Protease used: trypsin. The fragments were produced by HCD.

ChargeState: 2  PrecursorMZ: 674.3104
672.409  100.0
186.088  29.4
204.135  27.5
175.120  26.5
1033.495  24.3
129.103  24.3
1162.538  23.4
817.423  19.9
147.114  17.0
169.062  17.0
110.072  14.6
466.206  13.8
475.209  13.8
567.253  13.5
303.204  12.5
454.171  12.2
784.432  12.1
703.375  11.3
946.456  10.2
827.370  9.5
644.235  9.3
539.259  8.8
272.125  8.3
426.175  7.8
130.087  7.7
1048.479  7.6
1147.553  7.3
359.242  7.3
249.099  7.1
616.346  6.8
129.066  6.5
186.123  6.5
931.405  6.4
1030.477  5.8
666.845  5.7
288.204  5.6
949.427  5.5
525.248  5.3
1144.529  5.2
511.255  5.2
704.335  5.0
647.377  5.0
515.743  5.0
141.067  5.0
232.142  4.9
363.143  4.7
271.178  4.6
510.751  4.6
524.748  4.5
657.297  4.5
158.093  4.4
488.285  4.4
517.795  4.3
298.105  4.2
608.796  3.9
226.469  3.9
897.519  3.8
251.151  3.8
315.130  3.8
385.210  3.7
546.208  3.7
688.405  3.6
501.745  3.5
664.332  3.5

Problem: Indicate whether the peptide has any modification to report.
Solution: No modification to report.

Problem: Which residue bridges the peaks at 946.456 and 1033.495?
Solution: Subtraction gives 87.039, which matches the residue mass of serine (S) (87.032).

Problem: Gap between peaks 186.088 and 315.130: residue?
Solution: Gap 129.042: glutamate (E), residue mass 129.043.

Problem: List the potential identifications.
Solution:
  GQESENSQEALR: 99%

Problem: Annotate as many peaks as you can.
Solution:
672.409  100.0 unknown
186.088  29.4 b2
204.135  27.5 unknown
175.120  26.5 y1
1033.495  24.3 y9
129.103  24.3 unknown
1162.538  23.4 y10
817.423  19.9 y7
147.114  17.0 unknown
169.062  17.0 b2-NH3
110.072  14.6 unknown
466.206  13.8 unknown
475.209  13.8 unknown
567.253  13.5 unknown
303.204  12.5 unknown
454.171  12.2 unknown
784.432  12.1 unknown
703.375  11.3 y6
946.456  10.2 y8
827.370  9.5 unknown
644.235  9.3 unknown
539.259  8.8 unknown
272.125  8.3 unknown
426.175  7.8 unknown
130.087  7.7 unknown
1048.479  7.6 unknown
1147.553  7.3 unknown
359.242  7.3 y3
249.099  7.1 unknown
616.346  6.8 y5
129.066  6.5 unknown
186.123  6.5 unknown
931.405  6.4 unknown
1030.477  5.8 unknown
666.845  5.7 unknown
288.204  5.6 y2
949.427  5.5 unknown
525.248  5.3 unknown
1144.529  5.2 y10-H2O
511.255  5.2 unknown
704.335  5.0 unknown
647.377  5.0 unknown
515.743  5.0 unknown
141.067  5.0 unknown
232.142  4.9 unknown
363.143  4.7 unknown
271.178  4.6 y2-NH3
510.751  4.6 unknown
524.748  4.5 unknown
657.297  4.5 unknown
158.093  4.4 a2
488.285  4.4 y4
517.795  4.3 unknown
298.105  4.2 b3-NH3
608.796  3.9 unknown
226.469  3.9 unknown
897.519  3.8 unknown
251.151  3.8 unknown
315.130  3.8 b3
385.210  3.7 unknown
546.208  3.7 unknown
688.405  3.6 unknown
501.745  3.5 unknown
664.332  3.5 unknown

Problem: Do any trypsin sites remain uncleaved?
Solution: None present.

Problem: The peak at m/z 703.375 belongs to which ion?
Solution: That's y6 at m/z 703.375, in other words the last 6 residues (SQEALR), charge 1+.

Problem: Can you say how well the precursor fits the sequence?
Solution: Compared with the calculated m/z (674.3104), the error amounts to 0.0 ppm.